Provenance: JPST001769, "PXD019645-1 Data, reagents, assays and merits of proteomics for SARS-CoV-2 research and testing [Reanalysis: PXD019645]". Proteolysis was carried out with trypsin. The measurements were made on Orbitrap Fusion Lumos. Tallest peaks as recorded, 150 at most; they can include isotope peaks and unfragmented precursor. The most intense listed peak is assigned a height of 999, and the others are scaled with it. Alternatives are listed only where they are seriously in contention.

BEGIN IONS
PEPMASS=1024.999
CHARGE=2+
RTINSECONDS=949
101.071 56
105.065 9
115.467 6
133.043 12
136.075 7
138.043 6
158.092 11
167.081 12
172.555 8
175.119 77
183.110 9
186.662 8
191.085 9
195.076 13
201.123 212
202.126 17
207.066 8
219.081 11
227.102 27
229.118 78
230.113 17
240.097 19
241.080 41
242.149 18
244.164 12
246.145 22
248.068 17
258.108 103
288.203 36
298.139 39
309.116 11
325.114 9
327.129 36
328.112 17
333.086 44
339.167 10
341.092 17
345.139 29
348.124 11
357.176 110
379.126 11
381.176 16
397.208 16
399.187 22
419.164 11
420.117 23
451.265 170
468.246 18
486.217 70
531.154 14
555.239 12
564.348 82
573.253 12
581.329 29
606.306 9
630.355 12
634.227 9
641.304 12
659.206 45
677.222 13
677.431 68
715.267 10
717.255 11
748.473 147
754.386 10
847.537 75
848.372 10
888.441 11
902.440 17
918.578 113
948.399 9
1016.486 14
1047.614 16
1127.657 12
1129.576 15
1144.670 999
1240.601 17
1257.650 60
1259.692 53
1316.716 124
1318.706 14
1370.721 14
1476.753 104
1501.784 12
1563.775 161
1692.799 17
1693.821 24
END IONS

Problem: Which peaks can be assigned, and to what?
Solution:
y1 175.119
y2 288.203
y3 451.265
y4 564.348
y5 677.431
y6 748.473
y7 847.537
y8 918.578
y9 1047.614
y10 1144.670
y11 1259.692
y11++ 630.355
y12 1316.716
y13 1476.753
y14 1563.775
y15 1692.799
b2 229.118
b3 357.176
b4 486.217
b5 573.253
y1-NH3 158.092
y10-NH3 1127.657
y16-NH3++ 902.440
b3-H2O 339.167
b5-H2O 555.239
b6-H2O 715.267
a2 201.123
precursor-NH3++ 1016.486
internal PE 227.102
internal QE-CO 230.113
internal QE-H2O 240.097
internal IQ 242.149
internal SC(cam) 248.068
internal QE 258.108
internal PEA 298.139
internal QES-H2O 327.129
internal C(cam)GD 333.086
internal QES 345.139
internal PEAV 397.208
internal SC(cam)GD 420.117
internal PEAVA 468.246
internal PEAVAL 581.329
immonium Q 101.071
immonium C(cam) 133.043
immonium Y 136.075
a2 M+1 202.126

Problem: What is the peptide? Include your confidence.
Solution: DIQESC(cam)GDPEAVALIYLR
Confidence: confident

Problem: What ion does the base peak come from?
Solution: m/z 1144.670, ion y10, the last 10 residues (PEAVALIYLR), charge 1+.